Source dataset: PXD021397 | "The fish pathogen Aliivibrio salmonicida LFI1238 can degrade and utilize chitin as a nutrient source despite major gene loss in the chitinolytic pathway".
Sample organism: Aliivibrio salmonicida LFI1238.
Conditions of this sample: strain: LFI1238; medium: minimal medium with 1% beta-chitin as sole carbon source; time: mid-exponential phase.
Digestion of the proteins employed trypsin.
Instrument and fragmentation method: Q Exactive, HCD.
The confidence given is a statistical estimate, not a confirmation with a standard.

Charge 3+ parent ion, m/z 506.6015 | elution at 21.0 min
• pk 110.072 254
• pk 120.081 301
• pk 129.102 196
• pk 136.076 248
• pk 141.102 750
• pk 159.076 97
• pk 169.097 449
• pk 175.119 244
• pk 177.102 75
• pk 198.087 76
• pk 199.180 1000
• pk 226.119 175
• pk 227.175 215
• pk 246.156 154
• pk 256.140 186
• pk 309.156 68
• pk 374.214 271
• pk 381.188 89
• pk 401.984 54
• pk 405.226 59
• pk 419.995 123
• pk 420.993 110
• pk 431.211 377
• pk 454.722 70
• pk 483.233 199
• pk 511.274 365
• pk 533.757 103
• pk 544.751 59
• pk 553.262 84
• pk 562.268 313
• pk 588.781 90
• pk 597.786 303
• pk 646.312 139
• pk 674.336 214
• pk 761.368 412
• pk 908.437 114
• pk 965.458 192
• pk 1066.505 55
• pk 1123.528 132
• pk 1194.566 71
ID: LIPAGTGFSYHQAR
Confidence in the match: 99%
Chemical formula: C69H104N20O19
Backbone bonds with an ion: 12 of 13
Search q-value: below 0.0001
Protein's organism: Aliivibrio salmonicida
Order not fixed by the main ion series: none
Matched peaks: 110.07 [imm(H)]; 120.08 [imm(F)]; 136.08 [imm(Y)]; 141.10 [internal PA-28]; 159.08 [internal GT]; 169.10 [internal PA]; 175.12 [y1]; 199.18 [a2]; 226.12 [internal PAG]; 227.18 [b2]; 246.16 [y2]; 256.14 [y4(2+)]; 374.21 [y3]; 381.19 [y6(2+)]; 431.21 [y12(3+)]; 454.72 [y7(2+)]; 483.23 [y8(2+)]; 511.27 [y4]; 533.76 [y9(2+)]; 553.26 [y10-18(2+)]; 562.27 [y10(2+)]; 588.78 [y11-18(2+)]; 597.79 [y11(2+)]; 646.31 [y12(2+)]; 674.34 [y5]; 761.37 [y6]; 908.44 [y7]; 965.46 [y8]; 1066.51 [y9]; 1123.53 [y10]; 1194.57 [y11]